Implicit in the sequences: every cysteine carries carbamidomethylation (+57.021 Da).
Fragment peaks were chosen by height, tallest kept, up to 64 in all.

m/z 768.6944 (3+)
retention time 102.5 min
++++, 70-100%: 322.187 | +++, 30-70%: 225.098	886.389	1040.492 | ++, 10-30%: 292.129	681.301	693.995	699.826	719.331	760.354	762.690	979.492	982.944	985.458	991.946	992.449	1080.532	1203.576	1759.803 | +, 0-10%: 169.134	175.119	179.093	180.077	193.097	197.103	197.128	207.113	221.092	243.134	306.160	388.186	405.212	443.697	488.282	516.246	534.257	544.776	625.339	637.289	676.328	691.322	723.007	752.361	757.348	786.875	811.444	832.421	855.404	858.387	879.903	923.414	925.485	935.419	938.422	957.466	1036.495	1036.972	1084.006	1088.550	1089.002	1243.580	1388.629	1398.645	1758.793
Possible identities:
  HSPICHTTMAFLRDEADFR	90%
Modifications: only the fixed ones; Monoisotopic mass: 2303.0576 Da; Mass error: +1.7 ppm; Explained intensity: 48%; Cleavages seen: 8 of 18; Measured neutral mass: 2303.061 Da; Order taken from the database: P3-I4, T7-D14, E15-D17
What each peak is: 322.187 y2; 225.098 b2; 1040.492 y17 2+; 992.449 b17 2+ isotope; 762.690 parent-H2O 3+; 991.946 b17 2+; 982.944 b17-H2O 2+; 693.995 y17 3+; 175.119 y1; 935.419 y15 2+; 1084.006 y18 2+; 197.103 a2; 723.007 y18 3+; 637.289 y5; 855.404 y14 2+; 786.875 y13 2+

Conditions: The sample under study is from Homo sapiens. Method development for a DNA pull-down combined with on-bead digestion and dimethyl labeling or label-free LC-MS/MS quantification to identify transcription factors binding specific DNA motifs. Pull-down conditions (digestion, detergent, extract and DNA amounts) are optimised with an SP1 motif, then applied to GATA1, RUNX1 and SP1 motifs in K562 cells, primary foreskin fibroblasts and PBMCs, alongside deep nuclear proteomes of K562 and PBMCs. Recorded for this sample: material: peripheral blood mononuclear cell nuclear extract; treatment: none (nuclear proteome); extract: nuclear extract, FASP digest; method: label-free, SAX fractionation; fraction: SAX pH 4. Proteolysis: trypsin. Fragmented using HCD.